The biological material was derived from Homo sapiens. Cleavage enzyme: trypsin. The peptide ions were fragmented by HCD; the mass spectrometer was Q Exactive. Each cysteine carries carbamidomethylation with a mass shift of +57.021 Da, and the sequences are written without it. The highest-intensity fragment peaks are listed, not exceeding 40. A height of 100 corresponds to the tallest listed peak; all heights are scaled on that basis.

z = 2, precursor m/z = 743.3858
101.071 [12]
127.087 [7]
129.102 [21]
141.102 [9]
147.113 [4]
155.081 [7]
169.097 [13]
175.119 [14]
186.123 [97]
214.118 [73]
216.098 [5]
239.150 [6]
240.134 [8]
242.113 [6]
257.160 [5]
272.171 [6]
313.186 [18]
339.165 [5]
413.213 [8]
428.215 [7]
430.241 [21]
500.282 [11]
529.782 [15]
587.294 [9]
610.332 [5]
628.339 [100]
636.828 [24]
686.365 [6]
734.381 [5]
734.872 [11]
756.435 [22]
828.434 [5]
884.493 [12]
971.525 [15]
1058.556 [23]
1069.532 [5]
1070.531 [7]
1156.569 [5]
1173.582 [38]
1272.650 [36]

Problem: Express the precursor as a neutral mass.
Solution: A neutral mass of 1484.757 Da follows from (m/z − 1.00728) × 2.

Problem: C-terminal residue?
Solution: Arginine, R.

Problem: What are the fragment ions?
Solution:
y1: 175.12
y4: 430.24
y6: 628.34
y7: 756.44
y8: 884.49
y9: 971.53
y10: 1058.56
y10(2+): 529.78
y11: 1173.58
y11(2+): 587.29
y12: 1272.65
y12(2+): 636.83
y13(2+): 686.37
b2: 214.12
b3: 313.19
b4: 428.22
y4-17: 413.21
y6-18: 610.33
a2: 186.12
prec-18(2+): 734.38
prec-17(2+): 734.87
int SQ: 216.10
int QK: 257.16
imm(Q): 101.07

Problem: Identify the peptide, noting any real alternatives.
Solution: {"NVVDSSQKPTPSAR": "firm"}